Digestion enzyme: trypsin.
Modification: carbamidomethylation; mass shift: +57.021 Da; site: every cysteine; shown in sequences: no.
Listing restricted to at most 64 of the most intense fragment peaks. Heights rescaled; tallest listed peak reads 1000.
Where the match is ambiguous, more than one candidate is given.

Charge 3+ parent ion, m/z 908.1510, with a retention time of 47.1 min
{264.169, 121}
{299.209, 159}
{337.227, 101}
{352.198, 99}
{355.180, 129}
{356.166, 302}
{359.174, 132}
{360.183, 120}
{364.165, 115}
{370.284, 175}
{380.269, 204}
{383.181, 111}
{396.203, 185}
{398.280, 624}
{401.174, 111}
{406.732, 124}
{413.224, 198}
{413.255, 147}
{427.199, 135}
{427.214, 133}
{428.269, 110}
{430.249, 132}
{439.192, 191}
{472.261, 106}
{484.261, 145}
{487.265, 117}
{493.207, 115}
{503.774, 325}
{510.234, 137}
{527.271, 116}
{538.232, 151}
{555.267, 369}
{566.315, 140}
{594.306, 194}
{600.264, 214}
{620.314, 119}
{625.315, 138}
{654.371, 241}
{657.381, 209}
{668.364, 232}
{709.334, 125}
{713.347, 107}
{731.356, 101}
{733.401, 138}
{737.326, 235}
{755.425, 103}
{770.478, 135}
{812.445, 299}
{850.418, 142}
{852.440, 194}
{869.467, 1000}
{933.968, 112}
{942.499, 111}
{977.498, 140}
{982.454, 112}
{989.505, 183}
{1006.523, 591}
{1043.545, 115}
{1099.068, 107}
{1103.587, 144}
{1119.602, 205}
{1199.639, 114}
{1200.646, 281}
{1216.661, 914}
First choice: LGKVQMLAQAAEEHPLHGGTGIAHTR, almost certain
Modifications: none
Chemical formula: C117H192N38O35S
Mass error: +6.6 ppm
Share of listed intensity explained: 58%
Stretches of unproven order: L1-K3, A8-H14, G21-I22, H24-R26
What each peak is: y3 = 413.22 | y4 = 484.26 | y6 = 654.37 | y7 = 755.43 | y8 = 812.45 | y8++ = 406.73 | y9 = 869.47 | y10 = 1006.52 | y10++ = 503.77 | y11 = 1119.60 | y12 = 1216.66 | y21++ = 1099.07 | b3 = 299.21 | b4 = 398.28 | b6 = 657.38 | b7 = 770.48 | y3-NH3 = 396.20 | y9-NH3 = 852.44 | y10-NH3 = 989.51 | y12-NH3 = 1199.64 | y13-H2O++ = 668.36 | b4-H2O = 380.27 | a4 = 370.28 | int(VQM) = 359.17 | int(EHP) = 364.17 | int(GKVQ) = 413.26 | int(VQML) = 472.26 | int(EEHP) = 493.21